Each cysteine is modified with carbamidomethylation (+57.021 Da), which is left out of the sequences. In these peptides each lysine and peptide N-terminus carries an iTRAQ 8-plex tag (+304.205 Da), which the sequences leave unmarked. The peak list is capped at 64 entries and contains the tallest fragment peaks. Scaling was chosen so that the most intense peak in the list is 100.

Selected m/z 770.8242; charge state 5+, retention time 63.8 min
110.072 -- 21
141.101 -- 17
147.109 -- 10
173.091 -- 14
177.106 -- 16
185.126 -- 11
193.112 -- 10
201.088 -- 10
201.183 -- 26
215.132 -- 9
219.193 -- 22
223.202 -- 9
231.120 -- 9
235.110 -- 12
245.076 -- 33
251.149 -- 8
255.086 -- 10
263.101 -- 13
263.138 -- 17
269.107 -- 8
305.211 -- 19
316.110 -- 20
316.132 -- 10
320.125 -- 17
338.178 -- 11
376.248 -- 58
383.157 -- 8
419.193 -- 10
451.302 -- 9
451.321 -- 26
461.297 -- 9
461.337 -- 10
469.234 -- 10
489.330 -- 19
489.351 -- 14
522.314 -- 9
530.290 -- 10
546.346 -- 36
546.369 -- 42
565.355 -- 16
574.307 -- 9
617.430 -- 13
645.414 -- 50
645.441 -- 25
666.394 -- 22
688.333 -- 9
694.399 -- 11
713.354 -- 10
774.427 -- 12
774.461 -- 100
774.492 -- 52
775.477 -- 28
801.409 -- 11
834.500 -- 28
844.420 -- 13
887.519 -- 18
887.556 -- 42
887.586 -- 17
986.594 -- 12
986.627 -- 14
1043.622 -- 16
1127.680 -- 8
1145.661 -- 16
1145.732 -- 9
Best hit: AIGVELVGFDEAIATADFISLHMPLTPATNK (90%)
PTMs: only the fixed ones
Elemental formula: C161[13C]14H281N41[15N]2O51S
Matched intensity: 45%
Observed mass: 3849.085 Da
Order not shown by the fragments: F9-M23, P24-T26, P27-A28
Matched peaks:
b5	774.461
b1	376.248
b4	645.414
b6	887.556
b3	546.346
y5	834.500
y1	451.321
y3	666.394
H immonium	110.072
internal-DEA	316.110
intact tag	305.211
b2	489.330
y2	565.355
b8	1043.622
y8	1145.661
b7	986.627
internal-SLH	338.178
a2	461.337
y8-H2O	1127.680

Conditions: Origin (species): Arachis hypogaea. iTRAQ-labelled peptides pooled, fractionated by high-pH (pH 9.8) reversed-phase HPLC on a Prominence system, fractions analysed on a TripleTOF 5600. The sample: run type: fraction series; material: shell; extract: high-pH reversed-phase peptide fraction; itraq channels: mixed treatment conditions. Enzyme used for proteolysis: trypsin. These spectra were measured on TripleTOF 5600.